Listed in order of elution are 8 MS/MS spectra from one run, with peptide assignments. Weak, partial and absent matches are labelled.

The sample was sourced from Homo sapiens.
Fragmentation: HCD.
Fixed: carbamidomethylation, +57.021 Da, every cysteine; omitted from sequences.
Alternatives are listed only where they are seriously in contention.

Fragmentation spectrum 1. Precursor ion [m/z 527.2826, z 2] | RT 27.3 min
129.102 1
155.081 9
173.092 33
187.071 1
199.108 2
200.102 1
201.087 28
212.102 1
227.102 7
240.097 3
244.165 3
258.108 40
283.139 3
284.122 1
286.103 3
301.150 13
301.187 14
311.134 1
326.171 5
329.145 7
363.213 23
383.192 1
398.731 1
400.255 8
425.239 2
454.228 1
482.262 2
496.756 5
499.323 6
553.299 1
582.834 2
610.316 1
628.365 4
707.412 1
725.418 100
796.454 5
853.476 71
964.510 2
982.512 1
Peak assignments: 244.17 (y2 +PK), 301.19 (y3 +G), 400.26 (y4 +V), 499.32 (y5 +V), 628.37 (y6 +E), 725.42 (y7 +P), 363.21 (y7++), 796.45 (y8 +A), 398.73 (y8++), 853.48 (y9 +G), 982.51 (y10 +E), 201.09 (b2 +AE), 258.11 (b3 +G), 329.15 (b4 +A), 129.10 (y1-H2O), 707.41 (y7-H2O), 964.51 (y10-H2O), 240.10 (b3-H2O), 311.13 (b4-H2O), 173.09 (a2), 301.15 (a4), 155.08 (int GP), 187.07 (int EG), 199.11 (int PE-CO), 227.10 (int PE), 326.17 (int PEV), 425.24 (int PEVV), 482.26 (int PEVVG)
Match: AEGAPEVVGPK
Conf.: 0.99

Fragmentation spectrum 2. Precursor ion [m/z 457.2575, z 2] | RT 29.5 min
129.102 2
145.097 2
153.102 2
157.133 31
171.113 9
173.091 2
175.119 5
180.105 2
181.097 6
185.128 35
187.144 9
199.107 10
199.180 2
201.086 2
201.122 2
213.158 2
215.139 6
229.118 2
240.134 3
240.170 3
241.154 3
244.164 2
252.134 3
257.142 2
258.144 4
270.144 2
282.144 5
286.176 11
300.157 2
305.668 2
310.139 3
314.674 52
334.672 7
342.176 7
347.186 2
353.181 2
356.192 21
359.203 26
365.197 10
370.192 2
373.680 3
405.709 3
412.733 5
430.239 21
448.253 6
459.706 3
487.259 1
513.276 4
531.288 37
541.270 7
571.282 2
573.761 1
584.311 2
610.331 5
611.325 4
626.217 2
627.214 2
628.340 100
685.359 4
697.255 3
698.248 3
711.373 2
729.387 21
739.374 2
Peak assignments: 175.12 (y1 +R), 359.20 (y3 +PS), 430.24 (y4 +A), 531.29 (y5 +T), 628.34 (y6 +P), 314.67 (y6++), 729.39 (y7 +T), 365.20 (y7++), 185.13 (b2 +AL), 286.18 (b3 +T), 342.18 (y3-NH3), 513.28 (y5-H2O), 257.14 (y5-H2O++), 610.33 (y6-H2O), 305.67 (y6-H2O++), 711.37 (y7-H2O), 356.19 (y7-H2O++), 412.73 (y8-H2O++), 157.13 (a2), 448.25 (parent-H2O++), 145.10 (int TA-CO), 171.11 (int TP-CO), 173.09 (int TA), 181.10 (int TP-H2O), 187.14 (int LT-CO), 199.11 (int TP), 215.14 (int LT), 252.13 (int PTA-H2O), 270.14 (int PTA), 282.14 (int TPT-H2O), 300.16 (int TPT)
Match: ALTPTAPSR
Conf.: 0.99

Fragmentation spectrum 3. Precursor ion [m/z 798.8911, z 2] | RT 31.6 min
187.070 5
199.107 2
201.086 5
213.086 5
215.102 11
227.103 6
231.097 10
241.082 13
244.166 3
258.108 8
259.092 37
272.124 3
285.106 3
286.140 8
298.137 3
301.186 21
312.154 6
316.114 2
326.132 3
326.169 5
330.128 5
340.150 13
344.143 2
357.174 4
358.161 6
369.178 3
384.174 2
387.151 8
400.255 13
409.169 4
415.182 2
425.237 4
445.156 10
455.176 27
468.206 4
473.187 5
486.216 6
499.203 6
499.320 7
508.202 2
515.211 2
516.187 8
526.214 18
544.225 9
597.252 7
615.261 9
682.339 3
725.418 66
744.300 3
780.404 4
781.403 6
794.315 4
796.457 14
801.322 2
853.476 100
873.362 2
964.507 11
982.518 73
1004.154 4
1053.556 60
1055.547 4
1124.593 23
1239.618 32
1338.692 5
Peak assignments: 244.17 (y2 +PK), 301.19 (y3 +G), 400.26 (y4 +V), 499.32 (y5 +V), 725.42 (y7 +PE), 796.46 (y8 +A), 853.48 (y9 +G), 982.52 (y10 +E), 1053.56 (y11 +A), 1124.59 (y12 +A), 1239.62 (y13 +D), 1338.69 (y14 +V), 259.09 (b2 +EE), 358.16 (b3 +V), 473.19 (b4 +D), 544.23 (b5 +A), 615.26 (b6 +A), 744.30 (b7 +E), 801.32 (b8 +G), 964.51 (y10-H2O), 241.08 (b2-H2O), 340.15 (b3-H2O), 455.18 (b4-H2O), 526.21 (b5-H2O), 597.25 (b6-H2O), 231.10 (a2), 187.07 (int DA), 199.11 (int PE-CO), 201.09 (int AE), 215.10 (int VD), 227.10 (int PE), 258.11 (int DAA), 272.12 (int AAE), 286.14 (int VDA), 298.14 (int APE), 326.13 (int EVD-H2O), 326.17 (int PEV), 344.14 (int EVD), 357.17 (int VDAA), 387.15 (int DAAE), 415.18 (int EVDA), 425.24 (int PEVV)
Match: EEVDAAEGAPEVVGPK
Conf.: 0.99

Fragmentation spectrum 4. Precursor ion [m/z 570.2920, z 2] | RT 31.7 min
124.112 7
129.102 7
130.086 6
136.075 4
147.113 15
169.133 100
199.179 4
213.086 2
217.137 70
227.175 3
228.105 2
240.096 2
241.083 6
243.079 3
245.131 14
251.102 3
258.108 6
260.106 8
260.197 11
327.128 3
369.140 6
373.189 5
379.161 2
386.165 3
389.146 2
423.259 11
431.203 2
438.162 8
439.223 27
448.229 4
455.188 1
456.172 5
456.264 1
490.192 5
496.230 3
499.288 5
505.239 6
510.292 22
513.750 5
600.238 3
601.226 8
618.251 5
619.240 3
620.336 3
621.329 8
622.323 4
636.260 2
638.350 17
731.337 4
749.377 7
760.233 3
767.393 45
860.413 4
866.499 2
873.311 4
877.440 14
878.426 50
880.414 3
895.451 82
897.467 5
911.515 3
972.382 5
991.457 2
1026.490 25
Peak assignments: 147.11 (y1 +K), 260.20 (y2 +L), 423.26 (y3 +Y), 510.29 (y4 +S), 638.35 (y5 +Q), 767.39 (y6 +E), 895.45 (y7 +Q), 448.23 (y7++), 1026.49 (y8 +M), 513.75 (y8++), 245.13 (b2 +LM), 373.19 (b3 +Q), 129.10 (y1-H2O), 130.09 (y1-NH3), 620.34 (y5-H2O), 621.33 (y5-NH3), 749.38 (y6-H2O), 877.44 (y7-H2O), 878.43 (y7-NH3), 439.22 (y7-H2O++), 505.24 (y8-NH3++), 217.14 (a2), 240.10 (int QE-H2O), 251.10 (int SY), 258.11 (int QE), 260.11 (int MQ), 379.16 (int QSY), 386.17 (int QEQ), 389.15 (int MQE), 136.08 (Imm-Y)
Match: LMQEQSYLK
Conf.: 0.99

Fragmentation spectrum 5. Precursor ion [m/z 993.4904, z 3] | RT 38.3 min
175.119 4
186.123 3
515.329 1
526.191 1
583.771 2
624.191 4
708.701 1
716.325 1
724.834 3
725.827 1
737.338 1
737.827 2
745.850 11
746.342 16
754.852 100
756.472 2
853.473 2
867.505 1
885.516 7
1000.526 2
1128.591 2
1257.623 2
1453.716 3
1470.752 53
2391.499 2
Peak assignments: 175.12 (y1 +R), 515.33 (y4 +QVI), 756.47 (y6 +LQ), 885.52 (y7 +E), 1000.53 (y8 +D), 1128.59 (y9 +Q), 1257.62 (y10 +E), 186.12 (b2 +GK), 853.47 (b9), 867.51 (y7-H2O), 1453.72 (y12-H2O), 745.85 (b14-NH3++)
Match: GKLPSMPAAEEMHKN[Deamidated]VEQDELQQVIR
Conf.: 0.50
Alternatives: GKLPSMPAAEEMHKNVEQDELQQVIR at M+1, probability 0.40

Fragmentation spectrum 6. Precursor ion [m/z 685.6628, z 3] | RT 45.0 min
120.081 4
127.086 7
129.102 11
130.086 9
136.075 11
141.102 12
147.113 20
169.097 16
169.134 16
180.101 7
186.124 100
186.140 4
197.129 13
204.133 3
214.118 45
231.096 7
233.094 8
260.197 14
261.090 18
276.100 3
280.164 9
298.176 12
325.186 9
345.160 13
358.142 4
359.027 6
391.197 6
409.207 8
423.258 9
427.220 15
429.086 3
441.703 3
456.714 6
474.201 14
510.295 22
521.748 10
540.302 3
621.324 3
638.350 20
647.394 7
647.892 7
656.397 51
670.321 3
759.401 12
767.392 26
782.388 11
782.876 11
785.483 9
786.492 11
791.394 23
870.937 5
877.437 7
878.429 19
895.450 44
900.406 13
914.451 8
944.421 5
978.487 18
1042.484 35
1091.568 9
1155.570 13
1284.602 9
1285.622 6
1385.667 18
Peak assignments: 147.11 (y1 +K), 260.20 (y2 +L), 423.26 (y3 +Y), 510.30 (y4 +S), 638.35 (y5 +Q), 767.39 (y6 +E), 895.45 (y7 +Q), 1042.48 (y8 +M[Oxidation]), 521.75 (y8++), 1155.57 (y9 +L), 1284.60 (y10 +E), 1385.67 (y11 +T), 791.39 (y13++ +PV), 214.12 (b2 +NV), 345.16 (b3 +M), 474.20 (b4 +E), 670.32 (b6 +PV), 900.41 (b8 +TE), 129.10 (y1-H2O), 130.09 (y1-NH3), 621.32 (y5-NH3), 877.44 (y7-H2O), 878.43 (y7-NH3), 978.49 (y8-CH4SO), 1091.57 (y9-CH4SO), 782.39 (y13-H2O++), 782.88 (y13-NH3++), 186.12 (a2), 169.13 (int PV-CO), 197.13 (int PV), 231.10 (int TE), 233.09 (int ME-CO), 261.09 (int ME), 276.10 (int M[Oxidation]Q), 280.16 (int PVT-H2O), 298.18 (int PVT), 358.14 (int MEP), 427.22 (int EPVT), 540.30 (int PVTEL), 136.08 (Imm-Y)
Match: NVMEPVTELM[Oxidation]QEQSYLK
Conf.: 0.99

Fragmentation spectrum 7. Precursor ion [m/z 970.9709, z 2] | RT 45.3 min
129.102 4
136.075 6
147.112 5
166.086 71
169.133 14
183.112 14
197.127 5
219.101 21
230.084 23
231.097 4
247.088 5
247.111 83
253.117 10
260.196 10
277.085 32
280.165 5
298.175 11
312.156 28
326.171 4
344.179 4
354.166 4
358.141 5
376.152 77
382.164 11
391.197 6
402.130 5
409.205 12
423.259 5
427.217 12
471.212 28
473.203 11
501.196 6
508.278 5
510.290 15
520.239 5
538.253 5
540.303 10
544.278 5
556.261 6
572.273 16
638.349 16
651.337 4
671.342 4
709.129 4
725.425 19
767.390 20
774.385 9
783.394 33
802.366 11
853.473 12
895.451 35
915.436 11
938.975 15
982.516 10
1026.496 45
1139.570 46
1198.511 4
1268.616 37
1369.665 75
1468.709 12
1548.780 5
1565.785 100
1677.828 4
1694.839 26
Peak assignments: 147.11 (y1 +K), 260.20 (y2 +L), 423.26 (y3 +Y), 510.29 (y4 +S), 638.35 (y5 +Q), 767.39 (y6 +E), 895.45 (y7 +Q), 1026.50 (y8 +M), 1139.57 (y9 +L), 1268.62 (y10 +E), 1369.67 (y11 +T), 1565.79 (y13 +PV), 783.39 (y13++), 1694.84 (y14 +E), 247.11 (b2 +VM[Oxidation]), 376.15 (b3 +E), 473.20 (b4 +P), 572.27 (b5 +V), 802.37 (b7 +TE), 129.10 (y1-H2O), 774.39 (y13-H2O++), 183.11 (b2-CH4SO), 312.16 (b3-CH4SO), 358.14 (b3-H2O), 409.21 (b4-CH4SO), 508.28 (b5-CH4SO), 544.28 (a5), 938.98 (parent-CH4SO++), 169.13 (int PV-CO), 197.13 (int PV), 231.10 (int TE), 277.09 (int M[Oxidation]E), 280.17 (int PVT-H2O), 298.18 (int PVT), 326.17 (int EPV), 344.18 (int TEL), 427.22 (int EPVT), 540.30 (int PVTEL), 671.34 (int PVTELM), 136.08 (Imm-Y)
Match: VM[Oxidation]EPVTELMQEQSYLK
Conf.: 0.99

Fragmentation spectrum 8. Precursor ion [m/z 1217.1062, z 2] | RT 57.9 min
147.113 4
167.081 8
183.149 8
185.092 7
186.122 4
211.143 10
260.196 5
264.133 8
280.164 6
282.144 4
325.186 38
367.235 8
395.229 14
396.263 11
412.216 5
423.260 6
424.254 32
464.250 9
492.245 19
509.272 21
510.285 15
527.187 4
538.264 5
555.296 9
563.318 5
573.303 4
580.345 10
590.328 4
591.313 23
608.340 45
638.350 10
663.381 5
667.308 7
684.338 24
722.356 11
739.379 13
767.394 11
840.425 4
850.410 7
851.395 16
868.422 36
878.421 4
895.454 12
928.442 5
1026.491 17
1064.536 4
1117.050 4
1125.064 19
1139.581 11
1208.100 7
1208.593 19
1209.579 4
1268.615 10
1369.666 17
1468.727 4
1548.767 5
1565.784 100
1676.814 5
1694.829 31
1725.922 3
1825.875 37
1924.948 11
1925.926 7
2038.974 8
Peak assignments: 147.11 (y1 +K), 260.20 (y2 +L), 423.26 (y3 +Y), 510.29 (y4 +S), 638.35 (y5 +Q), 767.39 (y6 +E), 895.45 (y7 +Q), 1026.49 (y8 +M), 1139.58 (y9 +L), 1268.62 (y10 +E), 1369.67 (y11 +T), 1468.73 (y12 +V), 1565.78 (y13 +P), 1694.83 (y14 +E), 1825.88 (y15 +M), 1924.95 (y16 +V), 2038.97 (y17 +N), 1125.06 (y19++ +PL), 185.09 (b2 +PS), 282.14 (b3 +P), 395.23 (b4 +L), 509.27 (b5 +N), 608.34 (b6 +V), 739.38 (b7 +M), 868.42 (b8 +E), 1064.54 (b10 +PV), 878.42 (y7-NH3), 1548.77 (y13-NH3), 1676.81 (y14-H2O), 167.08 (b2-H2O), 264.13 (b3-H2O), 492.25 (b5-NH3), 590.33 (b6-H2O), 591.31 (b6-NH3), 722.36 (b7-NH3), 850.41 (b8-H2O), 851.40 (b8-NH3), 367.24 (a4), 580.35 (a6), 840.43 (a8), 1208.10 (parent-H2O++), 1208.59 (parent-NH3++), 183.15 (int PL-CO), 211.14 (int PL), 325.19 (int PLN), 412.22 (int SPLN), 424.25 (int PLNV), 555.30 (int PLNVM), 684.34 (int PLNVME)
Match: PSPLNVMEPVTELMQEQSYLK
Conf.: 0.99